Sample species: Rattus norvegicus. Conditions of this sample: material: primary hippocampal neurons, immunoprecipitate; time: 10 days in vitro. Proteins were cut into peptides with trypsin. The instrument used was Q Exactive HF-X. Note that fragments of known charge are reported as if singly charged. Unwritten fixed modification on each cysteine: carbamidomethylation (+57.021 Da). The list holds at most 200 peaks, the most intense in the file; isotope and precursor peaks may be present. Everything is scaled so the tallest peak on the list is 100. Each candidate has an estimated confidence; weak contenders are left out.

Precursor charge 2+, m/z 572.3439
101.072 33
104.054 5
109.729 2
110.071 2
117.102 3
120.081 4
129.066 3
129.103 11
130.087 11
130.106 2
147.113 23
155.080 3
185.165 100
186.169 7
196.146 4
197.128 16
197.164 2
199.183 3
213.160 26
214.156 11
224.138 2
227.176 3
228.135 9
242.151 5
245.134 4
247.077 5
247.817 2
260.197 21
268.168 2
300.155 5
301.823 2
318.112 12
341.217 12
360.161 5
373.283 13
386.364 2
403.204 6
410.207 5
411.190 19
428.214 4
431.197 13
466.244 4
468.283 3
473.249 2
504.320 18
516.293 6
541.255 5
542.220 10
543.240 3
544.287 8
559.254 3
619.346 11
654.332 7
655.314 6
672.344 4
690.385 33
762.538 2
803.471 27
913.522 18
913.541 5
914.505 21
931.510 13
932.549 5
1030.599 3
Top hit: LVQLADMLLK [very high, 99%]
Modified residues: none; Mass error: -0.1 ppm; Explained intensity: 73%; Bonds covered: 9 of 9; Organism: Rattus norvegicus; Observed mass: 1142.673 Da; Residues the ladder does not order: none
Fragment assignments: 185.165 -> a2, 690.385 -> y6, 101.072 -> immonium Q, 803.471 -> y7, 213.160 -> b2, 147.113 -> y1, 914.505 -> y8-NH3, 260.197 -> y2, 504.320 -> y4, 913.522 -> y8-H2O, 373.283 -> y3, 431.197 -> internal LADM, 341.217 -> b3, 318.112 -> internal ADM, 619.346 -> y5, 129.103 -> y1-H2O, 214.156 -> internal QL-CO, 130.087 -> y1-NH3, 228.135 -> internal VQ, 186.169 -> a2 M+1, 300.155 -> internal LAD, 360.161 -> internal DML, 242.151 -> internal QL, 104.054 -> immonium M, 247.077 -> internal DM, 245.134 -> internal ML, 428.214 -> internal QLAD, 1030.599 -> y9, 227.176 -> internal LL, 130.106 -> y1-H2O M+1